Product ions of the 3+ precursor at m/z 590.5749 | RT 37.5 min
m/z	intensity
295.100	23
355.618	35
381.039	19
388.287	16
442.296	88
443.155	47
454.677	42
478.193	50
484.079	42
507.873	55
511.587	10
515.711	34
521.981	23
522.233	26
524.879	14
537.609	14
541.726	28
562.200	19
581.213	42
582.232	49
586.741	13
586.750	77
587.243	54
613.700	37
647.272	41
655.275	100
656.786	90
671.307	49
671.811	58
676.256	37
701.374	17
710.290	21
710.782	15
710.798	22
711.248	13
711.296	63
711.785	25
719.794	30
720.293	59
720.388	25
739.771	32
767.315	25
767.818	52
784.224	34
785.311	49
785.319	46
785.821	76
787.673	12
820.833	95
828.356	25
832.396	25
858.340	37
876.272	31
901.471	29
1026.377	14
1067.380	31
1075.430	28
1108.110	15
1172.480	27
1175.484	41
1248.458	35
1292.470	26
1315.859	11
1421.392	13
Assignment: EAMEHPY[Phospho]FY[Phospho]PVVK
Reliability: 0.99
Chemical formula: C77H110N16O26P2S; Monoisotopic mass: 1768.6973 Da; Precursor mass error: +3.1 ppm; Explained intensity: 27%; Bonds covered: 8 of 12; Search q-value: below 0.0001; Protein match: Casein kinase II subunit alpha' (CSNK2A2, P19784); Location: 318-330; Protein's organism: Homo sapiens; Neutral mass: 1768.703 Da; Order not shown by the fragments: F8-Y9, P10-K13
Annotated peaks:
295.100	23	unassigned
355.618	35	unassigned
381.039	19	unassigned
388.287	16	unassigned
442.296	88	y4
443.155	47	b4-H2O
454.677	42	unassigned
478.193	50	unassigned
484.079	42	unassigned
507.873	55	unassigned
511.587	10	unassigned
515.711	34	unassigned
521.981	23	unassigned
522.233	26	unassigned
524.879	14	unassigned
537.609	14	unassigned
541.726	28	unassigned
562.200	19	unassigned
581.213	42	unassigned
582.232	49	unassigned
586.741	13	y8++
586.750	77	unassigned
587.243	54	unassigned
613.700	37	unassigned
647.272	41	unassigned
655.275	100	y9++
656.786	90	unassigned
671.307	49	unassigned
671.811	58	unassigned
676.256	37	unassigned
701.374	17	unassigned
710.290	21	unassigned
710.782	15	unassigned
710.798	22	y10-H2O++
711.248	13	unassigned
711.296	63	unassigned
711.785	25	unassigned
719.794	30	y10++
720.293	59	unassigned
720.388	25	unassigned
739.771	32	unassigned
767.315	25	unassigned
767.818	52	unassigned
784.224	34	unassigned
785.311	49	unassigned
785.319	46	y11++
785.821	76	y11++ isotope
787.673	12	unassigned
820.833	95	y12++
828.356	25	unassigned
832.396	25	y6
858.340	37	unassigned
876.272	31	unassigned
901.471	29	unassigned
1026.377	14	unassigned
1067.380	31	b8-H2O
1075.430	28	y7
1108.110	15	unassigned
1172.480	27	y8
1175.484	41	unassigned
1248.458	35	unassigned
1292.470	26	unassigned
1315.859	11	unassigned
1421.392	13	unassigned

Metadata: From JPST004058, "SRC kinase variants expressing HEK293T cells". Sample organism: Homo sapiens. Conditions of this sample: strain: HEK293T; material: cell lysate; extract: TiO2 phosphopeptide enrichment. The protein sample was treated with trypsin for digestion.